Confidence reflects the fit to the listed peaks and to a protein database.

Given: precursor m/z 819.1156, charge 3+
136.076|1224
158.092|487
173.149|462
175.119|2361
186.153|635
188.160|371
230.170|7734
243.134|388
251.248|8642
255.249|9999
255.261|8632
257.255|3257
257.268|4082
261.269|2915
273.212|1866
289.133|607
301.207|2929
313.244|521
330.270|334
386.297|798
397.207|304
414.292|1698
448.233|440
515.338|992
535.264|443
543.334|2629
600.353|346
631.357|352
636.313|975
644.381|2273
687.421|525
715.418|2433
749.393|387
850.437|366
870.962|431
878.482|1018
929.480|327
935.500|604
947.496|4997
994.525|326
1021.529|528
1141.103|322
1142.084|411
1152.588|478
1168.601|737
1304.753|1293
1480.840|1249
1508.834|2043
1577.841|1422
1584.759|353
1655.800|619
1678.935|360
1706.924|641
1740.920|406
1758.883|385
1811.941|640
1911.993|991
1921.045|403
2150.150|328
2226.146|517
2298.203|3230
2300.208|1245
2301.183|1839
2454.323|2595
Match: (tmt)-ALETAYGSEK(tmt)PTLTSAAMR [99%]
PTMs: a TMT 6/10/11-plex tag on the N-terminus and a TMT 6/10/11-plex tag on K10; Molecular formula: C101[13C]8H181N25[15N]2O34S; Calculated monoisotopic mass: 2454.3194 Da; Matched intensity: 47%; Backbone bonds with an ion: 16 of 18; Protein match: Aldo-keto reductase family 7, member A3 (aflatoxin aldehyde reductase) (A0A3Q2GI98); Protein's organism: Cyprinodon variegatus
Peak assignments: {"imm Y": 136.076, "y1-17": 158.092, "y1": 175.119, "intact tag": 230.170, "a1": 273.212, "y2-17": 289.133, "b1": 301.207, "a2": 386.297, "b2": 414.292, "y4": 448.233, "a3": 515.338, "y5": 535.264, "b3": 543.334, "GSEK(tmt) internal": 631.357, "y6": 636.313, "b4": 644.381, "a5": 687.421, "b5": 715.418, "y7": 749.393, "y8": 850.437, "y14(2+)": 870.962, "b6": 878.482, "y9-18": 929.480, "b7": 935.500, "y9": 947.496, "y17(2+)": 1021.529, "b18(2+)": 1141.103, "y10": 1304.753, "a10": 1480.840, "b10": 1508.834, "y13": 1577.841, "a12": 1678.935, "b12": 1706.924, "y14": 1740.920, "y15": 1811.941, "b14": 1921.045, "b17": 2150.150}

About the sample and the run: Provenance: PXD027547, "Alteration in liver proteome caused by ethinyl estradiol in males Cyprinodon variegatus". The sample is from Cyprinodon variegatus. Conditions of this sample: run type: fraction series; material: liver; sex: male; TMT mix: 5 ethinyl estradiol 100 ng/L pools and 5 solvent control (DMSO) pools; time: 7 days exposure. The enzyme used for digestion was trypsin. MS instrument: LTQ Orbitrap Elite.